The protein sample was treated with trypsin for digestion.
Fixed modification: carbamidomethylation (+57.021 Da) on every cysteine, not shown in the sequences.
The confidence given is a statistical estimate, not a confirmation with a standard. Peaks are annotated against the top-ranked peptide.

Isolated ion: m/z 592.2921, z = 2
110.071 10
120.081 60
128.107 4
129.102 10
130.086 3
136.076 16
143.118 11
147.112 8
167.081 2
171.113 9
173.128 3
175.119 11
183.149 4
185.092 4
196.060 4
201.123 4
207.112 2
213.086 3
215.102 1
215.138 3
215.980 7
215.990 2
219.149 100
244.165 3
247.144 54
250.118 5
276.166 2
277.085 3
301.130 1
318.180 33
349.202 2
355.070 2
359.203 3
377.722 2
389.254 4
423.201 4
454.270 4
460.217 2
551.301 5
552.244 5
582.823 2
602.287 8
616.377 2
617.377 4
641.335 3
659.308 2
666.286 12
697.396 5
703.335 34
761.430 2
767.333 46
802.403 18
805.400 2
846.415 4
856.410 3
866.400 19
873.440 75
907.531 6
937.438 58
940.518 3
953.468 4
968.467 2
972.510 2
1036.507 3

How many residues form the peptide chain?
It contains 10 residues.

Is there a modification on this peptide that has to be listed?
Yes, report oxidation on M8.

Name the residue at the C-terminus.
Arginine, symbol R.

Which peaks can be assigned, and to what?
{"y1 +R": 175.12, "y2 +T": 276.17, "y3 +M(+15.99)": 423.20, "y4 +E": 552.24, "y5 +N": 666.29, "y6 +T": 767.33, "y7 +V": 866.40, "y8 +A": 937.44, "y9 +V": 1036.51, "b2 +FV": 247.14, "b3 +A": 318.18, "y3-CH4SO": 359.20, "y5-CH4SO": 602.29, "y6-CH4SO": 703.34, "y7-CH4SO": 802.40, "y8-CH4SO": 873.44, "y8-H2O^2+": 460.22, "y9-CH4SO": 972.51, "a2": 219.15, "internal VA-CO": 143.12, "internal VA": 171.11, "internal VT-CO": 173.13, "internal VT": 201.12, "internal EM(+15.99)": 277.09, "imm F": 120.08}

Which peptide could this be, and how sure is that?
1. FVAVTNEM(+15.99)TR	99%

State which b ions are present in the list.
b2 and b3.